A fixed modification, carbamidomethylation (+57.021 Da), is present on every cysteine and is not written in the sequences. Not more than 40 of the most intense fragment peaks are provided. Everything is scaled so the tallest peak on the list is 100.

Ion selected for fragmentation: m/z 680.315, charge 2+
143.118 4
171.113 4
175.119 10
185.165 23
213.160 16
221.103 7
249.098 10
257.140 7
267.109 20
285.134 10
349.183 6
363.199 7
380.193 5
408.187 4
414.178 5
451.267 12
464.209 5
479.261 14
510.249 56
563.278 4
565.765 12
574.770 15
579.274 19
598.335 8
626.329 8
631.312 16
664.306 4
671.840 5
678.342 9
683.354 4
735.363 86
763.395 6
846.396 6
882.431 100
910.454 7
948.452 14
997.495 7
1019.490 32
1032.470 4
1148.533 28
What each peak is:
y1 175.119
y3 349.183
y4 464.209
y5 563.278
y7 763.395
y8 910.454
y9 997.495
Potential peptides:
#1 GSSMSFSIVN[Deamidated]SSR: fairly confident
Modified residues: deamidation on N10
Intensity explained: 7%
Bond coverage: 7 of 12
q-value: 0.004
Order taken from the database: G1-M4, S7-I8

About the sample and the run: Recorded for this sample: organism: Metallosphaera javensis; material: whole cells; treatment: none (host monoculture). Enzyme: trypsin. Acquisition: HCD on Orbitrap Exploris 480.